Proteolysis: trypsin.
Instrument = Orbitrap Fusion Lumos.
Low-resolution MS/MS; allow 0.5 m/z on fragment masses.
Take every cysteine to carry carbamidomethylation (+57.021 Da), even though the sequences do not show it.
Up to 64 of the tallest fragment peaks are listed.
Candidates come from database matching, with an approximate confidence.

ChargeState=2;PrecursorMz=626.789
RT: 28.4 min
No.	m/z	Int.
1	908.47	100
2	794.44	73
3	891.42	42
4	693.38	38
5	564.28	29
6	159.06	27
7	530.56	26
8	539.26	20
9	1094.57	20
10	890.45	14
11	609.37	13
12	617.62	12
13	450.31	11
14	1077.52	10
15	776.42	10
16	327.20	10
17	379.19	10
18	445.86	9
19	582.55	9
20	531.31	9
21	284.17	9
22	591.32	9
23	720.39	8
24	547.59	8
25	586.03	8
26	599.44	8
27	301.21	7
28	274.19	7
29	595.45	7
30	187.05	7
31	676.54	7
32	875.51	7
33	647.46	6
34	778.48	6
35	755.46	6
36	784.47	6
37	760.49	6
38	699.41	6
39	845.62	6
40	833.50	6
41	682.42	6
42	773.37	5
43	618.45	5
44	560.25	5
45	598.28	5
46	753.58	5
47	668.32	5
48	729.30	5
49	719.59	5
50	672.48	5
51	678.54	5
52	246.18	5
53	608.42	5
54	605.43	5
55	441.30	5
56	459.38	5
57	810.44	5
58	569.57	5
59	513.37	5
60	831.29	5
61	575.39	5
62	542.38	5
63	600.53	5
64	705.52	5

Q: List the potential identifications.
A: ASWNTENAGFR
P(correct): 0.99

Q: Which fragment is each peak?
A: 379.19 y3, 450.31 y4, 564.28 y5, 693.38 y6, 794.44 y7, 908.47 y8, 1094.57 y9, 591.32 y10++, 459.38 b4, 560.25 b5, 776.42 y7-H2O, 890.45 y8-H2O, 891.42 y8-NH3, 445.86 y8-H2O++, 1077.52 y9-NH3, 582.55 y10-H2O++, 327.20 b3-H2O, 441.30 b4-H2O, 542.38 b5-H2O, 617.62 prec-H2O++

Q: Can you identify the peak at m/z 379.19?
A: It is y3 at m/z 379.19: the last 3 residues (GFR), charge 1+.

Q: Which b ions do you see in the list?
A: b4 and b5.